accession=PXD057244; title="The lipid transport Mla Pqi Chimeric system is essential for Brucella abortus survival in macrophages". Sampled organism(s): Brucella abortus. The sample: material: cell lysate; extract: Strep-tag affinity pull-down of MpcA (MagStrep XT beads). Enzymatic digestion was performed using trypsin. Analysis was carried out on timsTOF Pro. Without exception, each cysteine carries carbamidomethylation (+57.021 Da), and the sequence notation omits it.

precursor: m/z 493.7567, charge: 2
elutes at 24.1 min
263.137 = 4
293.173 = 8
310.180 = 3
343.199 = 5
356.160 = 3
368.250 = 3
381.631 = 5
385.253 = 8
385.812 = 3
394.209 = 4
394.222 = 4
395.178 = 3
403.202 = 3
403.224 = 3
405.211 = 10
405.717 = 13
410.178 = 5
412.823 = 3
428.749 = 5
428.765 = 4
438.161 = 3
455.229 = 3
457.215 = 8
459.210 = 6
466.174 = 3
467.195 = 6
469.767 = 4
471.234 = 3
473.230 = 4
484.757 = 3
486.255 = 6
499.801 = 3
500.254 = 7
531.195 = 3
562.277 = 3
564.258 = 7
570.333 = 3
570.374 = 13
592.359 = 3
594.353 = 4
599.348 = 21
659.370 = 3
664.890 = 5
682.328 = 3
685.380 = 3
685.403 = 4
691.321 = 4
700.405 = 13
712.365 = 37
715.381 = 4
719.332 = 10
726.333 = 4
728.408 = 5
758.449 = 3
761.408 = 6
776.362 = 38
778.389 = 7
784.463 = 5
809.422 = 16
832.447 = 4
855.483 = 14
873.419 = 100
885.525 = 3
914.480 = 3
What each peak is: 310.180 y2, 457.215 y3, 719.332 y5, 776.362 y6, 873.419 y7, 712.365 y6-CH4SO, 809.422 y7-CH4SO, 484.757 parent-H2O 2+, 410.178 int. YVM[Oxidation], 467.195 int. GYVM[Oxidation]
Top hit: LPGYVM[Oxidation]YK, almost certain
Elemental formula: C47H71N9O12S | Monoisotopic mass: 985.4943 Da | Precursor mass error: +4.6 ppm | Intensity explained: 44% | Bond coverage: 5 of 7 | Protein: Leu/Ile/Val-binding protein homolog 1 (BruAb1_1767, Q57B99) | Order taken from the database: Y4-V5, Y7-K8